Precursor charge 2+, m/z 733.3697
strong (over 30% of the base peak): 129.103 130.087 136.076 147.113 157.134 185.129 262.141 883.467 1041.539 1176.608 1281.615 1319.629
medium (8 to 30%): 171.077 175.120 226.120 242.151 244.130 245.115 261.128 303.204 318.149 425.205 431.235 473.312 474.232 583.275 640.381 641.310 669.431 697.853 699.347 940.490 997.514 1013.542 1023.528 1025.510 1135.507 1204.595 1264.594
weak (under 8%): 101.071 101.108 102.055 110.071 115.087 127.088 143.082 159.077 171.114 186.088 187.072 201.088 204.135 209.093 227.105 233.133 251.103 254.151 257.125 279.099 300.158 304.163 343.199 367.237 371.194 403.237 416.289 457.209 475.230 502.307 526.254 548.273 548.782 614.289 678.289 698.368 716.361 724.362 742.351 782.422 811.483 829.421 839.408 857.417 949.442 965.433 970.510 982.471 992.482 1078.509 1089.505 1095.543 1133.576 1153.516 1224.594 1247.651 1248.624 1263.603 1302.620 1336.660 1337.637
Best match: ALGELRQDGTYDK
P(correct): 99%
Formula: C62H100N18O23 | Calculated mass: 1464.7209 Da | Precursor mass error: +2.7 ppm | Share of listed intensity explained: 71% | Bonds covered: 11 of 12 | Neutral mass: 1464.725 Da
Matched peaks: Imm-Q (101.071), Imm-K (101.108), Imm-E (102.055), y1-H2O (129.103), y1-NH3 (130.087), Imm-Y (136.076), y1 (147.113), a2 (157.134), int. GT (159.077), int. LG (171.114), b2 (185.129), int. GE (187.072), b3 (242.151), y2-H2O (244.130), y2-NH3 (245.115), int. YD-CO (251.103), y2 (262.141), int. YD (279.099), int. LGE (300.158), a4 (343.199), b4 (371.194), y3 (425.205), y4 (526.254), y9^2 (548.273), y5 (583.275), b6 (640.381), y11^2 (641.310), y12^2 (697.853), p-H2O^2 (724.362), b8 (883.467), b9 (940.490), y8-NH3 (965.433), y8 (982.471), a10 (1013.542), b10-H2O (1023.528), b10 (1041.539), y9 (1095.543), a11 (1176.608), b11 (1204.595), y10 (1224.594), y11-H2O (1263.603), y11-NH3 (1264.594), y11 (1281.615), b12 (1319.629)

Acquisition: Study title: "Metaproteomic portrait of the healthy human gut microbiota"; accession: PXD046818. Recorded for this sample: organism: human gut metagenome; material: feces; clinical group: healthy. Protein digestion was performed with trypsin. Data were collected with HCD fragmentation on orbitrap.